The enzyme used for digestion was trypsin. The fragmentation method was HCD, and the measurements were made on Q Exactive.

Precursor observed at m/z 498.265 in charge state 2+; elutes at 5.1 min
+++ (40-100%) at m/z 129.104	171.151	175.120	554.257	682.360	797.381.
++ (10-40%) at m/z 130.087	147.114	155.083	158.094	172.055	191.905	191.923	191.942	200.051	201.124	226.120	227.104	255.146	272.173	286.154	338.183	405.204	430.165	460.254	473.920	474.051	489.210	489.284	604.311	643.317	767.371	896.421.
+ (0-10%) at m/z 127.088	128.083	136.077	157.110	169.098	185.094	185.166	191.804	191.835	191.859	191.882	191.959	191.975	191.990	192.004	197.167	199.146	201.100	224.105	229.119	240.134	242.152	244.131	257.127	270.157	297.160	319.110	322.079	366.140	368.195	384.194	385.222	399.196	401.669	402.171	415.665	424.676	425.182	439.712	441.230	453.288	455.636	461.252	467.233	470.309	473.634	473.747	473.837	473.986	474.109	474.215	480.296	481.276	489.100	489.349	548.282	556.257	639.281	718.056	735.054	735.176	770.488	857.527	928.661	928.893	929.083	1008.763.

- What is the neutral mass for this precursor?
  Result 994.515 Da; calc: (m/z − 1.00728) × 2.

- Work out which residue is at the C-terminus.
  Arginine (R)

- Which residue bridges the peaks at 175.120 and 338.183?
  The two peaks differ by 163.063; this matches tyrosine (Y), residue mass 163.063.

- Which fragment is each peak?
  y1 (175.12), y2 (338.18), y3 (467.23), y4 (554.26), y5 (682.36), y6 (797.38), y6++ (399.20), b2 (199.15), y1-H2O (157.11), y1-NH3 (158.09), a2 (171.15), Y immonium (136.08)

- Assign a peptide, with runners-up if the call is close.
  VVDKSEYR (very high, 99%)

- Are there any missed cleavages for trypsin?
  Missed sites: 1, after K4.

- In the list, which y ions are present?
  y1, y2, y3, y4, y5 and y6.

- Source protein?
  Condensin-2 complex subunit D3 (NCAPD3, P42695), residues 364 to 371.

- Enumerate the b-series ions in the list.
  b2.